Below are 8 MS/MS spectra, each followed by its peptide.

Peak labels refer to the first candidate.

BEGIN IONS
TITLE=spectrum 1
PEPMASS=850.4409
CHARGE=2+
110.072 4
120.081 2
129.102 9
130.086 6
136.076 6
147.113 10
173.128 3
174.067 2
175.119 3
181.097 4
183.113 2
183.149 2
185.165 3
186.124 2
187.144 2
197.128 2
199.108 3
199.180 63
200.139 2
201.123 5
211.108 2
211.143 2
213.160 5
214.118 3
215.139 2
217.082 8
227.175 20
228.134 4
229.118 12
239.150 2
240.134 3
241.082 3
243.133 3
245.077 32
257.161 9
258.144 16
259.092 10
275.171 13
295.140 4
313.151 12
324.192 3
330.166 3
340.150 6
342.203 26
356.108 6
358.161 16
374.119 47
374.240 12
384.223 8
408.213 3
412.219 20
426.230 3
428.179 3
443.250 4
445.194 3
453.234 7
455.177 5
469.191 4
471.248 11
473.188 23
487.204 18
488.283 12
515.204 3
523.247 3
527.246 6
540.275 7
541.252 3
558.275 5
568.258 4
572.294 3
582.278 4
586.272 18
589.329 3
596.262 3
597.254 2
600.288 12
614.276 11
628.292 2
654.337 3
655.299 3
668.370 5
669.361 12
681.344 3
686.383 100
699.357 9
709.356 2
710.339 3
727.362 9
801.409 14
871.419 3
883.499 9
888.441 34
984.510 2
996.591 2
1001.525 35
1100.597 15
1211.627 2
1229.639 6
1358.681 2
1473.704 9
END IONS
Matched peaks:
129.102 y1-18
130.086 y1-17
147.113 y1
173.128 internal LS-28
181.097 internal PT-18
183.113 internal LS-18
185.165 internal VL-28
186.124 internal NV-28
199.108 internal PT
199.180 a2
200.139 internal VQ-28
201.123 internal LS
213.160 internal VL
214.118 internal NV
217.082 internal DE-28
227.175 b2
228.134 internal VQ
229.118 internal ID
241.082 internal EE-18
245.077 internal DE
257.161 y2-18
258.144 y2-17
259.092 internal EE
275.171 y2
295.140 internal PTN-18
313.151 internal PTN
324.192 b3-18
340.150 internal IDE-18
342.203 b3
356.108 internal DEE-18
358.161 internal IDE
374.119 internal DEE
374.240 y3
412.219 internal PTNV
428.179 internal DPTN
443.250 a4
453.234 b4-18
471.248 b4
473.188 internal DEEV
487.204 internal IDEE
488.283 y4
540.275 internal PTNVQ
572.294 a5
582.278 b5-18
589.329 y5
600.288 b5
668.370 y6-18
669.361 y6-17
681.344 b6-18
686.383 y6
699.357 b6
801.409 y7
871.419 y8-17
888.441 y8
1001.525 y9
1100.597 y10
1211.627 y11-18
1229.639 y11
1358.681 y12
1473.704 y13
Leading candidate: LIDEEVLSDPTNVQK (firm, 99%)
Monoisotopic mass: 1698.8676 Da; Precursor mass error: -0.2 ppm; Bond coverage: 13 of 14; Observed mass: 1698.867 Da

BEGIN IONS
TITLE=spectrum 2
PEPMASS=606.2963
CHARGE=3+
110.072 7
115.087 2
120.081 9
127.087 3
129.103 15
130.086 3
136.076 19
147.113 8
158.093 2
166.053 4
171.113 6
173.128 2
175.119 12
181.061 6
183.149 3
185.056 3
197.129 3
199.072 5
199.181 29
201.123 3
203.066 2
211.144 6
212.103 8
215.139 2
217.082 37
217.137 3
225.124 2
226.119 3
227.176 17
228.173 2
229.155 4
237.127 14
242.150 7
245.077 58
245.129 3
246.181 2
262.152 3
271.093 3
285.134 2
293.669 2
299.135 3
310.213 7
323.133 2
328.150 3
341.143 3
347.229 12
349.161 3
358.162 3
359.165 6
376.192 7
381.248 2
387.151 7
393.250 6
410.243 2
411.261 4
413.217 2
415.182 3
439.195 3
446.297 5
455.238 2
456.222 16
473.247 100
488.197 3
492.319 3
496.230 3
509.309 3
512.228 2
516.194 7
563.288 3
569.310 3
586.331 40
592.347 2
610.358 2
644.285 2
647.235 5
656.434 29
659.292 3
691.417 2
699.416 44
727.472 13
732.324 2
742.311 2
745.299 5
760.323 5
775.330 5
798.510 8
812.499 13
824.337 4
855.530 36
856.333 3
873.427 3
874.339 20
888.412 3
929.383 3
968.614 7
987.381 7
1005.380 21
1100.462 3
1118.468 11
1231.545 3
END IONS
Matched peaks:
158.093 y1-17
175.119 y1
183.149 internal LP-28
199.181 internal LL-28
203.066 a2
211.144 internal LP
212.103 internal PN
217.082 internal DE-28
227.176 internal LL
237.127 y4^2+
245.077 internal DE
262.152 y2
293.669 y5^2+
299.135 internal PNS
341.143 b3-18
359.165 y3-17
376.192 y3
387.151 internal PSSD
455.238 y4-18
456.222 y4-17
473.247 y4
516.194 internal PSSDE
569.310 y5-17
586.331 y5
647.235 internal PSSDEM
699.416 y6
745.299 b7
812.499 y7
856.333 b8-18
874.339 b8
987.381 b9-18
1005.380 b9
1100.462 b10-18
1118.468 b10
1231.545 b11
Leading candidate: DDKPSSDEMLLLPNSR (firm, 99%)
Monoisotopic mass: 1815.8673 Da; Precursor mass error: -0.1 ppm; Bond coverage: 9 of 15; Observed mass: 1815.867 Da

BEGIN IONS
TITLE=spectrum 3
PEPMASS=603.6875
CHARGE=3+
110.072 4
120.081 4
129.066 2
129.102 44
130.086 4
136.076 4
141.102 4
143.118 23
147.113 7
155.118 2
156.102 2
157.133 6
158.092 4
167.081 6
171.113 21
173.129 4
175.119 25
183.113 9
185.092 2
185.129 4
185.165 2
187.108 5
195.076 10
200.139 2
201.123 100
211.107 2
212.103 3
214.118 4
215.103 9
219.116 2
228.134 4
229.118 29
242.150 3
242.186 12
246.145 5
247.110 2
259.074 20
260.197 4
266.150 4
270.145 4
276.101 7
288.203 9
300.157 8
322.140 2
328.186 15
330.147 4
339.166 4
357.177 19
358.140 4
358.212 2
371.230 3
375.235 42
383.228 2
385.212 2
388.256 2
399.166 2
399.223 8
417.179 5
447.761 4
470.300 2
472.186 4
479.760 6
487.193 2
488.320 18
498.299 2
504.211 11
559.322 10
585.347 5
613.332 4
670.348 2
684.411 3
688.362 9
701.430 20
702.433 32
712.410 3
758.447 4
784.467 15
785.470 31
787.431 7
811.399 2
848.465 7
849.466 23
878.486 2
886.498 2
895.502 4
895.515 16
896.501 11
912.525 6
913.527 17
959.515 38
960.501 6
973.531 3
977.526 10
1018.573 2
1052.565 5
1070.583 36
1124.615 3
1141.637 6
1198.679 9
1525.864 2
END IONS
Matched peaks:
129.102 y1-18
130.086 y1-17
143.118 a2
147.113 y1
171.113 b2
242.186 y2-18
260.197 y2
371.230 y4-17
385.212 y8-18^2+
388.256 y4
399.223 b4
559.322 y6
670.348 y7-18
688.362 y7
787.431 y8
886.498 y9
973.531 y10
1052.565 y11-18
1070.583 y11
1198.679 y12
1525.864 y15
Leading candidate: VAIDVLKPSVVEGNGAIK (firm, 99%)
Monoisotopic mass: 1808.0407 Da; Precursor mass error: -0.0 ppm; Bond coverage: 13 of 17; Observed mass: 1808.041 Da

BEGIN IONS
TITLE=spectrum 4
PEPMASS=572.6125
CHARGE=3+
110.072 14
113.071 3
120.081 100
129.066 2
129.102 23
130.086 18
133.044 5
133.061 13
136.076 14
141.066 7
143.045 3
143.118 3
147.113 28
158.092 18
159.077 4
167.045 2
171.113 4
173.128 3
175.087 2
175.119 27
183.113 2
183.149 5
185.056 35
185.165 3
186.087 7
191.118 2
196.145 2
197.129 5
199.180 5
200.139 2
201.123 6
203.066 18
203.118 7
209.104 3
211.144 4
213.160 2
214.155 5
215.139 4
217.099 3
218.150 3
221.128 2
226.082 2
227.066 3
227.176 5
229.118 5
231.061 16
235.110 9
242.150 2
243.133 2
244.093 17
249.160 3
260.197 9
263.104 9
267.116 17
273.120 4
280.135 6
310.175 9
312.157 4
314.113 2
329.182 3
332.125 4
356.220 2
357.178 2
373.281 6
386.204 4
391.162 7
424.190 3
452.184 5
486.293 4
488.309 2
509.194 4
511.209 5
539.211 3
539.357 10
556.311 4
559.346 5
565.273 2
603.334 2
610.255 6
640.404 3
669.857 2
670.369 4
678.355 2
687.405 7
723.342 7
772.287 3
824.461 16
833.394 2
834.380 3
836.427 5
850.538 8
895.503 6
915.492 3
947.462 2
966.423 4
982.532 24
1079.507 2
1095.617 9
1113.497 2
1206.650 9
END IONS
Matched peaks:
110.072 imm. H
120.081 imm. F
129.102 y1-18
130.086 y1-17
147.113 y1
203.066 a2
231.061 b2
260.197 y2
329.182 internal QIS
357.178 internal DQI
373.281 y3
391.162 internal FDQ
488.309 y4
559.346 y5
603.334 y11-18^2+
669.857 y12^2+
687.405 y6
824.461 y7
895.503 y8
982.532 y9
1095.617 y10
1206.650 y11-17
Leading candidate: DDFDQISAHQADLLK (firm, 99%)
Monoisotopic mass: 1714.8162 Da; Precursor mass error: -0.3 ppm; Bond coverage: 12 of 14; Observed mass: 1714.816 Da

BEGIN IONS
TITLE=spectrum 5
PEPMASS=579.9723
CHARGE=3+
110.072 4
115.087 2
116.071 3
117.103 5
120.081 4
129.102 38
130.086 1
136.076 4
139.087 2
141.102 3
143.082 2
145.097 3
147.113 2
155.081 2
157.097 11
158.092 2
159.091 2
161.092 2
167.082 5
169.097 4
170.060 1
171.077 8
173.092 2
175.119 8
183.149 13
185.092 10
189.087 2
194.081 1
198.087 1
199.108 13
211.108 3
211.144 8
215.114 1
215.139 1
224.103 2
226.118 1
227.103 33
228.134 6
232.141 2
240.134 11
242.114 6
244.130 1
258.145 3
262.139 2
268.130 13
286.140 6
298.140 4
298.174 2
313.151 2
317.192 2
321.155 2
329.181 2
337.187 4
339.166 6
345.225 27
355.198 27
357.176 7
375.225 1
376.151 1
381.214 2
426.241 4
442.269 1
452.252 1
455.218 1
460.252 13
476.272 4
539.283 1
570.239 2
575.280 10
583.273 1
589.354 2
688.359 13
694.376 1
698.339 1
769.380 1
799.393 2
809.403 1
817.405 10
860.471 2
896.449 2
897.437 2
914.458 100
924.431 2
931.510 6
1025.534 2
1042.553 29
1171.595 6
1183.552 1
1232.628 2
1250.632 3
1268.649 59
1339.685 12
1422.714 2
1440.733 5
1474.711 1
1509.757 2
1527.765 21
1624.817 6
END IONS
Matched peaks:
141.102 internal AP-28
145.097 internal TA-28
155.081 internal TA-18
157.097 internal PS-28
158.092 y1-17
161.092 internal ST-28
167.082 internal PS-18
169.097 internal AP
171.077 internal ST-18
173.092 internal TA
175.119 y1
183.149 a2
185.092 internal PS
189.087 internal ST
199.108 internal PE-28
211.144 b2
215.114 y2-17
227.103 internal PE
232.141 y2
240.134 internal EK-18
258.145 internal EK
268.130 internal PST-18
286.140 internal PST
298.140 internal APE
298.174 b3
337.187 internal PEK-18
345.225 y3
355.198 internal PEK
357.176 internal PSTA
381.214 b4-18
452.252 b5-18
460.252 y4
570.239 internal PEIDD
575.280 y5
583.273 internal PSTAPE
688.359 y6
694.376 internal PEKPEI
799.393 y7-18
817.405 y7
896.449 y8-18
897.437 y8-17
914.458 y8
1025.534 y9-17
1042.553 y9
1171.595 y10
1250.632 y11-18
1268.649 y11
1339.685 y12
1422.714 y13-18
1440.733 y13
1509.757 y14-18
1527.765 y14
1624.817 y15
Leading candidate: LPSTAPEKPEIDDLGR (firm, 99%)
Monoisotopic mass: 1736.8945 Da; Precursor mass error: +0.3 ppm; Bond coverage: 15 of 15; Observed mass: 1736.895 Da

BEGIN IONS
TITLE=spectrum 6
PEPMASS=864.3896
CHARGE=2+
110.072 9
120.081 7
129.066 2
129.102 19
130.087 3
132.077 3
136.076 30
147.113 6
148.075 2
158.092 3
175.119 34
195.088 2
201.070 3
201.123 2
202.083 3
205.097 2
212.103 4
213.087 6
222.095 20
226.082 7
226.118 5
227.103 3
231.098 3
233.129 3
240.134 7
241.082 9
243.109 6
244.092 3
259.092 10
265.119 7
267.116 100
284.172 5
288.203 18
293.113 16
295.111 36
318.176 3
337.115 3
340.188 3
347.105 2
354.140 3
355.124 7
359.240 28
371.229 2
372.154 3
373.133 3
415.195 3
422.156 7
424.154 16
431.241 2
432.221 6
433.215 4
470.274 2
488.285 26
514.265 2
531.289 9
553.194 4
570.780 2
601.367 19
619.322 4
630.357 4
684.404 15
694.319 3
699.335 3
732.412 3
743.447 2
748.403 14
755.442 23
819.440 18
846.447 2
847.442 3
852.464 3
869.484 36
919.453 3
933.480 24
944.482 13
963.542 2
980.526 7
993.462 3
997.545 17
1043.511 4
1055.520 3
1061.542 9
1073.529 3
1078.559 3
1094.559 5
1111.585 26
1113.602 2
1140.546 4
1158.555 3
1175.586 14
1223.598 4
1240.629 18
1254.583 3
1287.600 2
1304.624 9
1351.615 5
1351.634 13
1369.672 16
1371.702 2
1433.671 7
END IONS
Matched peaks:
136.076 imm. Y
158.092 y1-17
175.119 y1
226.082 internal EN-18
231.098 internal EE-28
241.082 internal EE-18
243.109 internal NQ
244.092 internal EN
259.092 internal EE
265.119 internal YE-28
267.116 a2
288.203 y2
293.113 internal YE
295.111 b2
354.140 internal ENQ-18
355.124 internal EEN-18
359.240 y3
372.154 internal ENQ
373.133 internal EEN
422.156 internal YEE
424.154 b3
470.274 y4-18
488.285 y4
553.194 b4
601.367 y5
684.404 y6-64
748.403 y6
755.442 y7-64
819.440 y7
869.484 y8-64
933.480 y8
997.545 y9-64
1061.542 y9
1111.585 y10-64
1158.555 y10-17
1175.586 y10
1240.629 y11-64
1287.600 y11-17
1304.624 y11
1369.672 y12-64
1433.671 y12
Leading candidate: MYEENQNAM[Oxidation]IEALR (firm, 99%)
Monoisotopic mass: 1726.7655 Da; Precursor mass error: -0.5 ppm; Bond coverage: 12 of 13; Observed mass: 1726.765 Da

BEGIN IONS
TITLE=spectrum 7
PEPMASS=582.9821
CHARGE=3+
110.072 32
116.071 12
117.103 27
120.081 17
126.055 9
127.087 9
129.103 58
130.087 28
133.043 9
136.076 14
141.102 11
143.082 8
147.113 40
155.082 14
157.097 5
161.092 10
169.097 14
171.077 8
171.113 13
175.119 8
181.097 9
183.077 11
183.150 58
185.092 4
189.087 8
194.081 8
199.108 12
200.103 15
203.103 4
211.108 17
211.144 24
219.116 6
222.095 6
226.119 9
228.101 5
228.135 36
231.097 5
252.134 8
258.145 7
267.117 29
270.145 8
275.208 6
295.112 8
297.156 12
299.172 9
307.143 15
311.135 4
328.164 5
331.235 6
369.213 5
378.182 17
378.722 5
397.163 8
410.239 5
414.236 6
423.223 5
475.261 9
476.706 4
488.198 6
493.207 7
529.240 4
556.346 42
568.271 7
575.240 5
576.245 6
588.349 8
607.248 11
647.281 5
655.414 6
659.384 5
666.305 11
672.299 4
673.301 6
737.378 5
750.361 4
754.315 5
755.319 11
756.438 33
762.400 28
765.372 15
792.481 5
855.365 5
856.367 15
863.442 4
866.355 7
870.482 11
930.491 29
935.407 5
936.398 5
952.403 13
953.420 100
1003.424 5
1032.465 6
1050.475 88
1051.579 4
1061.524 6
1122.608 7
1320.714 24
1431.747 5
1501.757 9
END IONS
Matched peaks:
110.072 imm. H
129.103 y1-18
130.087 y1-17
133.043 imm. C(cam)
147.113 y1
211.108 b2-17
228.135 b2
299.172 b3
331.235 y3
556.346 y5
655.414 y6
792.481 y7
1051.579 y9
1122.608 y10
1320.714 y12
1431.747 y13-17
Leading candidate: VQAQPTAVC[Carbamidomethyl]HVPQALK (firm, 99%)
Monoisotopic mass: 1745.9247 Da; Precursor mass error: -0.1 ppm; Bond coverage: 10 of 15; Observed mass: 1745.924 Da

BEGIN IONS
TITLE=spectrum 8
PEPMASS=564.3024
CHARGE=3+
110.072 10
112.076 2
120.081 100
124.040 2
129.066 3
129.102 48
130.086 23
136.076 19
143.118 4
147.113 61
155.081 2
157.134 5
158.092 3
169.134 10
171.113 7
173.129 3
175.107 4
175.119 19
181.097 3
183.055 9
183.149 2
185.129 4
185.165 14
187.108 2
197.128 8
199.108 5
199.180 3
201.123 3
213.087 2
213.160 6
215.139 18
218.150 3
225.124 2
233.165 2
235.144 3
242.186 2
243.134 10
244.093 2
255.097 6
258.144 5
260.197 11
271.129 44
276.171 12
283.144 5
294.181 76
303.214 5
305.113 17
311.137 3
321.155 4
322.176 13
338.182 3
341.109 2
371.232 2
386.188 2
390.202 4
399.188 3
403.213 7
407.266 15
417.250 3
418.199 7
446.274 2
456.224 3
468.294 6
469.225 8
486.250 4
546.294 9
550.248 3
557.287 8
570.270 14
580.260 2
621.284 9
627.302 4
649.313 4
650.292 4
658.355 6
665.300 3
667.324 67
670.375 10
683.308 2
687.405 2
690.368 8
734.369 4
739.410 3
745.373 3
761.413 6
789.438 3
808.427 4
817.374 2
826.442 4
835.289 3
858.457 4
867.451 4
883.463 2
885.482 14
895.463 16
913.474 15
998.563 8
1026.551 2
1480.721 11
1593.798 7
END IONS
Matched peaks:
158.092 y1-17
175.119 y1
242.186 b2
371.232 b3
386.188 y3-17
403.213 y3
469.225 b4-17
486.250 y4-64
550.248 y4
557.287 y5-64
621.284 y5
670.375 y6-64
734.369 y6
745.373 b7
858.457 b8
Leading candidate: IKEDTTGLVLAM[Oxidation]PMR (good, 90%)
Monoisotopic mass: 1689.8794 Da; Precursor mass error: +3.5 ppm; Bond coverage: 9 of 14; Observed mass: 1689.885 Da

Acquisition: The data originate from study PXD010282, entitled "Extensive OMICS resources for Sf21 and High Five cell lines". Species listed for the study: Spodoptera frugiperda and Trichoplusia ni. Enzymatic digestion was performed using trypsin. These are deconvoluted peaks, so an ion of higher charge, the precursor included, can appear at its 1+ m/z.